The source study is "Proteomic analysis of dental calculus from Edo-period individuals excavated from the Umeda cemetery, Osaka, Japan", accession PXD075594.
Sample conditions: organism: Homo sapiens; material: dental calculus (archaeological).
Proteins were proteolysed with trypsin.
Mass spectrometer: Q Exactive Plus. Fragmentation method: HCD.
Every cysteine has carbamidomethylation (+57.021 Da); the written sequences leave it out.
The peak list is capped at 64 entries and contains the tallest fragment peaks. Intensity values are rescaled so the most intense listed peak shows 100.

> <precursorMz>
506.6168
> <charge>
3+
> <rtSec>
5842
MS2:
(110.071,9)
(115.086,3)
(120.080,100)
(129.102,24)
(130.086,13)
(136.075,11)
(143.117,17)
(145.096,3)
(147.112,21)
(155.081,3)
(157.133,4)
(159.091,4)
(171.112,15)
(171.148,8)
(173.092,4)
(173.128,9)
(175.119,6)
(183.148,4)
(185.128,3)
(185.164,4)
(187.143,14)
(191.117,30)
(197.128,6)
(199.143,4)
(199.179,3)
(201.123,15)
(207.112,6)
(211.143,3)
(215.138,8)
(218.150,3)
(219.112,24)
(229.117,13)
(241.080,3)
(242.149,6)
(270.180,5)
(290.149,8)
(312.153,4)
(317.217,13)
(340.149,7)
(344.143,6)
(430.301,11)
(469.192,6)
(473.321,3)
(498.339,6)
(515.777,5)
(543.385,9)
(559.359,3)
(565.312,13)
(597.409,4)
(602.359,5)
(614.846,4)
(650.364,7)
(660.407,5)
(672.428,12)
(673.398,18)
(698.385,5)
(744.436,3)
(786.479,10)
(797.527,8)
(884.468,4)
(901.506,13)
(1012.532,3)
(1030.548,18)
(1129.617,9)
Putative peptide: FAAVVQ[Deamidated]DIAERVAK - almost certain, 99%
Mods: deamidation on Q6
Elemental formula: C68H112N18O21
Monoisotopic mass: 1516.8249 Da
Matched intensity: 70%
Backbone bonds with an ion: 12 of 13
Assigned peaks: imm(F) 120.080, y1-18 129.102, y1-17 130.086, internal AV-28 143.117, y1 147.112, internal IA-28 157.133, internal AV 171.112, internal VV-28 171.148, internal IA 185.128, a2 191.117, internal VV 199.143, y2-17 201.123, y2 218.150, b2 219.112, internal VQ[Deamidated] 229.117, internal AAV 242.149, internal AVV 270.180, b3 290.149, y3 317.217, internal VQ[Deamidated]D 344.143, y4 473.321, y9^2 515.777, y10^2 565.312, y5 602.359, y11^2 614.846, y12^2 650.364, y6 673.398, y7 786.479, y8 901.506, y9-18 1012.532, y9 1030.548, y10 1129.617